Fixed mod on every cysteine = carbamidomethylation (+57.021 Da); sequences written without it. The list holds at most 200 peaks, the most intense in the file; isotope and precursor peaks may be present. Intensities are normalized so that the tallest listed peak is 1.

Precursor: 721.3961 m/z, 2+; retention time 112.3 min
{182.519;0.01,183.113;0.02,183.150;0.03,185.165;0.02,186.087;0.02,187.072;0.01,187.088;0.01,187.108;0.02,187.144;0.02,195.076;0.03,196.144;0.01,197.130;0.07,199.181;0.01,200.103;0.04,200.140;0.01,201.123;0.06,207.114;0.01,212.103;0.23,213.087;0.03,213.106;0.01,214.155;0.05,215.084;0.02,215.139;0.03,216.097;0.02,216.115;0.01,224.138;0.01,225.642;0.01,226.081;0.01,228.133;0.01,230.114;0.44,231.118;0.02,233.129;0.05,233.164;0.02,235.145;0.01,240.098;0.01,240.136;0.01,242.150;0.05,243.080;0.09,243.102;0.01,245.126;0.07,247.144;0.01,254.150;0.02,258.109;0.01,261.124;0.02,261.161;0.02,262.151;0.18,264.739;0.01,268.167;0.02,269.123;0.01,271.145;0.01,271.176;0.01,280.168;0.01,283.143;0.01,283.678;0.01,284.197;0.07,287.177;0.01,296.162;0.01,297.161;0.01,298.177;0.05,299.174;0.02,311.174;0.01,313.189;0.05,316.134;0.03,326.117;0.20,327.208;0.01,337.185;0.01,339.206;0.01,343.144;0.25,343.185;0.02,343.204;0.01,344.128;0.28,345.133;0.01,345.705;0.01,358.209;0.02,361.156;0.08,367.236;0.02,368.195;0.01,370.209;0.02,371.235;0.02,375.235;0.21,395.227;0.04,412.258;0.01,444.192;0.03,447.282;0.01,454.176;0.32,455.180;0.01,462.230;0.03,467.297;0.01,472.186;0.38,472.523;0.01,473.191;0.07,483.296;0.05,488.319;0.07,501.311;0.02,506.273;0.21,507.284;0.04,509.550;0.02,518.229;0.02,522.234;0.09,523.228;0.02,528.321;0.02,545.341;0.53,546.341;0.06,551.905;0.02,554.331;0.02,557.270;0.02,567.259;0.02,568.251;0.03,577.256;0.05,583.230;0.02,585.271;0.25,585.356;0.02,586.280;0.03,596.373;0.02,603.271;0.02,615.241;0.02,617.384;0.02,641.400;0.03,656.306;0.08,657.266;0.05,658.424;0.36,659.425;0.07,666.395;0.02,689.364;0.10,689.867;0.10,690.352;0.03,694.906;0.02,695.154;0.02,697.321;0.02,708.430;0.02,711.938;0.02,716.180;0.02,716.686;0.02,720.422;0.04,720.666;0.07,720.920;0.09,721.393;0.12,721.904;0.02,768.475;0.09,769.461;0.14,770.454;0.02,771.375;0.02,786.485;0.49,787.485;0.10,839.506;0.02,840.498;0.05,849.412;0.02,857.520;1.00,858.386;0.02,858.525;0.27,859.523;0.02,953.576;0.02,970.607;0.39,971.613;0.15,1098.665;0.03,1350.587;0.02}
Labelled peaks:
y2 +SR: 262.151
y3 +L: 375.235
y4 +L: 488.319
y5 +G: 545.341
y6 +L: 658.424
y7 +Q: 786.485
y8 +A: 857.520
y9 +L: 970.607
y10 +Q: 1098.665
b2 +(-17.03)-QM: 243.080
b3 +T: 344.128
b4 +Q: 472.186
b5 +L: 585.271
b6 +A: 656.306
y2-17: 245.126
y3-17: 358.209
y6-17: 641.400
y7-18: 768.475
y7-17: 769.461
y8-18: 839.506
y8-17: 840.498
y9-17: 953.576
b3-18: 326.117
b4-18: 454.176
b5-18: 567.259
a2: 215.084
a3: 316.134
a4: 444.192
precursor^2+: 721.393
int LS-18: 183.113
int AQ: 200.103
int LS: 201.123
int TQ-18: 212.103
int QL-28: 214.155
int TQ: 230.114
int QL: 242.150
int LGL: 284.197
int QLG: 299.174
int QLA: 313.189
int MTQ-18: 343.144
int MTQ: 361.156
int AQLG: 370.209
int QLGL: 412.258
int TQ-18 isotope: 213.106
int TQ isotope: 231.118
b3 isotope: 345.133
b4-18 isotope: 455.180
b4 isotope: 473.191
y5 isotope: 546.341
y6 isotope: 659.425
y7 isotope: 787.485
y8 isotope: 858.525
y8 2nd isotope: 859.523
y9 isotope: 971.613
Possible identities:
* (-17.03)-QMTQLAQLGLLSR | 99%
Intensity explained: 75% | Bond coverage: 10 of 12 | Neutral mass: 1440.778 Da | Stretches of unproven order: Q1-M2, S12-R13

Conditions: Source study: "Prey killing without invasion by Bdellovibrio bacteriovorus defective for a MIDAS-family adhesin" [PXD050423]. Recorded for this sample: organism: Escherichia coli prey with Bdellovibrio bacteriovorus predator; strain: B. bacteriovorus HD100 Δbd0875 on E. coli S17-1; material: empty bdelloplasts enriched by Percoll gradient; genotype: predator deletion of bd0875 (MIDAS adhesin). Digestion: trypsin. Note that the data were acquired on Q Exactive with HCD fragmentation.